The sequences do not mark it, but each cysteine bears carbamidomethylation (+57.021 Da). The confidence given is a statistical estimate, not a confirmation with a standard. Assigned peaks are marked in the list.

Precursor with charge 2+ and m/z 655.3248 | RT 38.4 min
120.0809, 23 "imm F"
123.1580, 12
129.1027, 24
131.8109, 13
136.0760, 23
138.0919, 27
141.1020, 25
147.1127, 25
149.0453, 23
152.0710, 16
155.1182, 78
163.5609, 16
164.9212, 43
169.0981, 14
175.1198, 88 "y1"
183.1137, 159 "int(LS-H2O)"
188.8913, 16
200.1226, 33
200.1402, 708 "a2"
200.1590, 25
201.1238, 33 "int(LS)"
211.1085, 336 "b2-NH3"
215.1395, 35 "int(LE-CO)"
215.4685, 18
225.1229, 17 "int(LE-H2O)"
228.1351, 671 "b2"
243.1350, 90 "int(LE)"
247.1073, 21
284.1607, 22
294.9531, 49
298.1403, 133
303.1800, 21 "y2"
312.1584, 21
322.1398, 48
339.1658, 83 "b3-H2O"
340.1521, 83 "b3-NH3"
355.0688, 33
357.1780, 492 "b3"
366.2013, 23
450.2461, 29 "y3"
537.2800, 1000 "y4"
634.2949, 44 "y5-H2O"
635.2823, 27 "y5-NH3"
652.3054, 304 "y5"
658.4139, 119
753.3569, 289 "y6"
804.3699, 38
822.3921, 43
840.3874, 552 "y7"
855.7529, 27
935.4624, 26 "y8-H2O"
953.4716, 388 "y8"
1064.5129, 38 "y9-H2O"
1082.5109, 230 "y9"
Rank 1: NLELSTN(deam)SFQR, 99%
Modifications: deamidation on N7 | Formula: C55H88N16O21 | Precursor mass error: +3.1 ppm | Cleavages seen: 9 of 10

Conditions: The sample comes from Homo sapiens. Proteins were cut into peptides with trypsin. Fragmentation by HCD.